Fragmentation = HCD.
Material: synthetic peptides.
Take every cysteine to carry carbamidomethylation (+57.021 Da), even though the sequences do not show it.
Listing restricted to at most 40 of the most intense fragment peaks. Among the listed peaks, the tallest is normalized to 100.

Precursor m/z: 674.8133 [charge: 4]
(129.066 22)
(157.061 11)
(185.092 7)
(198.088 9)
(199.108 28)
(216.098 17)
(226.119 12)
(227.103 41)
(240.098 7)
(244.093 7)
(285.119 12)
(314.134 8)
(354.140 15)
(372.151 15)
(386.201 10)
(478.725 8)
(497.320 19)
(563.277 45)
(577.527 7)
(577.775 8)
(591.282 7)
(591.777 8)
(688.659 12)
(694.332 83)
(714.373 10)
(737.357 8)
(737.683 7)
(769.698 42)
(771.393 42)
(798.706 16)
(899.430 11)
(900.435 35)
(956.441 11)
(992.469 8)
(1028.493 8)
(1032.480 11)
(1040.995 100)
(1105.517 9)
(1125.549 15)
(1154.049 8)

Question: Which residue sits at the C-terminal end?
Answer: It is lysine (K).

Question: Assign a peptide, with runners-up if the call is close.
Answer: AGSSSPEPWARPSCTPQEGGCPRPK (confident)

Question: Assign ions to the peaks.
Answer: {"129.07": "b2", "185.09": "SP internal", "198.09": "b3-18", "199.11": "TP internal", "216.10": "b3", "226.12": "PQ internal", "227.10": "PE internal", "244.09": "EGG internal", "285.12": "b4-18", "314.13": "SPE internal", "372.15": "b5-18", "386.20": "y7^2", "497.32": "y4", "563.28": "y10^2", "694.33": "y18^3", "714.37": "y6", "769.70": "y20^3", "771.39": "y7", "798.71": "y21^3", "899.43": "y16^2", "900.44": "y8", "992.47": "y17^2", "1028.49": "y9", "1032.48": "y18-17^2", "1041.00": "y18^2", "1105.52": "y19^2", "1125.55": "y10", "1154.05": "y20^2"}